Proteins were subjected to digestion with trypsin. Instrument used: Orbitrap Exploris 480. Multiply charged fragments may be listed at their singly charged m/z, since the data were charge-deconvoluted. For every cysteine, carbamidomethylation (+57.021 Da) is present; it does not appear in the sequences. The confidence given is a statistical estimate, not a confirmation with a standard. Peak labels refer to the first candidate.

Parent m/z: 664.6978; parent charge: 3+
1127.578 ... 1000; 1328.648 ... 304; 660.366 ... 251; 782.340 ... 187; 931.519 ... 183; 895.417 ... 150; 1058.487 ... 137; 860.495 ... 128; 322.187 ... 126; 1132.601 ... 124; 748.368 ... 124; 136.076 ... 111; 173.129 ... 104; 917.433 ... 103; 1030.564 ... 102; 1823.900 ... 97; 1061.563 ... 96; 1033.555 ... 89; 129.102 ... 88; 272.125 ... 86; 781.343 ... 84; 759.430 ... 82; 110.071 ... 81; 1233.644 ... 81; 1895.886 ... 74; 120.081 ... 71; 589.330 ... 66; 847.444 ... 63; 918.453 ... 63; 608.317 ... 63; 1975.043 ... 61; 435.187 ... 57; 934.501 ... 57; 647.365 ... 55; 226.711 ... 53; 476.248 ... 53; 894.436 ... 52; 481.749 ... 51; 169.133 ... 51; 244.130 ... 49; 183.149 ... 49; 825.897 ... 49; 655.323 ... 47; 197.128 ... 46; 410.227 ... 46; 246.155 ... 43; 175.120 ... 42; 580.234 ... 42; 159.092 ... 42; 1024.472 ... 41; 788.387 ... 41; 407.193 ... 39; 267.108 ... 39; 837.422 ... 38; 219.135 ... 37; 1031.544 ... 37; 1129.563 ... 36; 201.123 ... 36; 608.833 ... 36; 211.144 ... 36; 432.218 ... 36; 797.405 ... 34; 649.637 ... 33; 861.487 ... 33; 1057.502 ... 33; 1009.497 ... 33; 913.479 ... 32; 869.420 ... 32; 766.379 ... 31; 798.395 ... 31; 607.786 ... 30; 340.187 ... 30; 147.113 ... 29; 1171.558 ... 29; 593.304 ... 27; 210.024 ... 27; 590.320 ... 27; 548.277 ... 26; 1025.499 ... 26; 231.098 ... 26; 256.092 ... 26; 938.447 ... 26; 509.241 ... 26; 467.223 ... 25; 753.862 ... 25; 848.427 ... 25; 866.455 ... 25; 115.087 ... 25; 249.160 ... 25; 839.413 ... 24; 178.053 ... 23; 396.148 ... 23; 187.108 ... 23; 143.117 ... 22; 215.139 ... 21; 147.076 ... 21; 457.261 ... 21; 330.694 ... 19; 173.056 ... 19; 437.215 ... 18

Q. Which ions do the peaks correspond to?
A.
mz,ion
110.07,immonium H
175.12,y1
246.16,y2
267.11,b2
396.15,b3
432.22,b7 2+
457.26,y9-H2O 2+
476.25,y4
481.75,b8 2+
509.24,b4
589.33,y5
608.32,b11-H2O 2+
660.37,y6
748.37,b6-H2O
759.43,y7
766.38,b6
860.50,y8
931.52,y9
1061.56,b9
1132.60,b10
1233.64,b11

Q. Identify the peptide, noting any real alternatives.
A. {"HEELKEPVVATVALTEAR": "99%"}